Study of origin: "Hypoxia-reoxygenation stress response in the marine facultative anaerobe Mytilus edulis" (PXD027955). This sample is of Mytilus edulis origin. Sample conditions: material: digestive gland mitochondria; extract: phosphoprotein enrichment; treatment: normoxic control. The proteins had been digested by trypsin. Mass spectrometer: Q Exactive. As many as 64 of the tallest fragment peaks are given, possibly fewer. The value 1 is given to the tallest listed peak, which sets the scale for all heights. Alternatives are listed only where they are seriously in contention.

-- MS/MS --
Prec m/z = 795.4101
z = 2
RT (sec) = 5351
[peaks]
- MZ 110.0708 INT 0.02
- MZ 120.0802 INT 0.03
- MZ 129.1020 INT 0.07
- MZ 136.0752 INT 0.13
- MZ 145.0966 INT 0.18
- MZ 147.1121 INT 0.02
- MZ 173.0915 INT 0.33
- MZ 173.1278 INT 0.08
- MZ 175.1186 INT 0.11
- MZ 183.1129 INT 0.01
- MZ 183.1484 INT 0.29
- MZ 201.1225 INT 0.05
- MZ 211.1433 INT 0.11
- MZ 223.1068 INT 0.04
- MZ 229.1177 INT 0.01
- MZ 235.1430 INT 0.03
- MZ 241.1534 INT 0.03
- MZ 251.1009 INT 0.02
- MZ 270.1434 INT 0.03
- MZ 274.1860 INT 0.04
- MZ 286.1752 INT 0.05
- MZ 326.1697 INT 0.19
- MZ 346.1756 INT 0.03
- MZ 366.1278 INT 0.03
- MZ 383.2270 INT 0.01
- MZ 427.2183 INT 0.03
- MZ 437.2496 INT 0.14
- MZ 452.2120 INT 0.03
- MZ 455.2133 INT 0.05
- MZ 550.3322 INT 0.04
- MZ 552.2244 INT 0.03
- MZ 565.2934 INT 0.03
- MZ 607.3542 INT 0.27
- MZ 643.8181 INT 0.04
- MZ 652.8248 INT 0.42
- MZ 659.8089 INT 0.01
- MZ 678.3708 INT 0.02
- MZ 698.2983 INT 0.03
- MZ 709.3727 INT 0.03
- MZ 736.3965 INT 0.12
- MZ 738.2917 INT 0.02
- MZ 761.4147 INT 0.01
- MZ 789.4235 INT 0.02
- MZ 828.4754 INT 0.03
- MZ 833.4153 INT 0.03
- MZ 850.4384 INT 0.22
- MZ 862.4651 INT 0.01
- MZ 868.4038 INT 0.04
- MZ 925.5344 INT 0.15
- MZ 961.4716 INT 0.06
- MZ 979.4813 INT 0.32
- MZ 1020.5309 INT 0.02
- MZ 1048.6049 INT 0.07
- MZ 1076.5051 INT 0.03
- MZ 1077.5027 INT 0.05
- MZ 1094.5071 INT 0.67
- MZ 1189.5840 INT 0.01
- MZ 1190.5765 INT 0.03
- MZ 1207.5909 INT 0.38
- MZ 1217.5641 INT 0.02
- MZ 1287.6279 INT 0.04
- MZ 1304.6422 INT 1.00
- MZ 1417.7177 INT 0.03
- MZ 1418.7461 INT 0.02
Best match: TAIPLDENEGIYVR
Probability correct: 50%
Runners-up: TALPLDENEGIYVR - 50%
I/L variants: identical fragment masses.
Observed mass: 1588.806 Da
Interpreted peaks, taking the likeliest candidate:
| m/z | ion |
|---|---|
| 1304.64 | y11 |
| 1094.51 | y9 |
| 652.82 | y11 2+ |
| 1207.59 | y10 |
| 173.09 | b2 |
| 979.48 | y8 |
| 183.15 | internal IP-CO |
| 607.35 | y5 |
| 850.44 | y7 |
| 326.17 | internal PLD |
| 145.10 | a2 |
| 437.25 | y3 |
| 136.08 | Y immonium |
| 736.40 | y6 |
| 175.12 | y1 |
| 211.14 | internal IP |
| 961.47 | y8-H2O |
| 201.12 | internal LD-CO |
| 455.21 | internal PLDE |
| 286.18 | b3 |
| 643.82 | y11-H2O 2+ |
| 1287.63 | y11-NH3 |
| 550.33 | y4 |
| 274.19 | y2 |
| 698.30 | internal PLDENE |
| 1417.72 | y12 |
| 833.42 | y7-NH3 |
| 1076.51 | y9-H2O |
| 709.37 | y12 2+ |
| 383.23 | b4 |
| 229.12 | internal LD |
| 1189.58 | y10-H2O |